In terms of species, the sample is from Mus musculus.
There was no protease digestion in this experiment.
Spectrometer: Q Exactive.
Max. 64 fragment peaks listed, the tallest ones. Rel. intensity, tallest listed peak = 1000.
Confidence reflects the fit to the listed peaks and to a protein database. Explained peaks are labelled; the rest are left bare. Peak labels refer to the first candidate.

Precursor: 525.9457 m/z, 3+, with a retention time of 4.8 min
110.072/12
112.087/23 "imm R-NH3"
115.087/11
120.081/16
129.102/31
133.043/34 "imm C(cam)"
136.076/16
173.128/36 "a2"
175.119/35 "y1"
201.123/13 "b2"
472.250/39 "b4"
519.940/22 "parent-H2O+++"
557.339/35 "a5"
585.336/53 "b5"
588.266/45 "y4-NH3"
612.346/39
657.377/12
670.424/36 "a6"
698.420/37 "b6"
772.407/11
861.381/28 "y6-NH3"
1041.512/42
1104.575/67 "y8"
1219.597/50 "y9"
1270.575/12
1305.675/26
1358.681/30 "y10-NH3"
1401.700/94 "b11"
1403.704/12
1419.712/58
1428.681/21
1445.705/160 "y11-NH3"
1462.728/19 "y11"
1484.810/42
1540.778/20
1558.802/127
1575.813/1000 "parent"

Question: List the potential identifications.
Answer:
- LSRDLIC[+57.0215]LC[+57.0215]RNR (very strong, 99%)

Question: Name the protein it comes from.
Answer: Alpha-defensin 21 (Defa21, Q8C1P2), residues 58 to 69.

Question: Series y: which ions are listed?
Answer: y1, y8, y9 and y11.

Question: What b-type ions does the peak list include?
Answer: b2, b4, b5, b6 and b11.

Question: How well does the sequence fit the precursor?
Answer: Since the calculated m/z is 525.9451, the error works out to +1.2 ppm.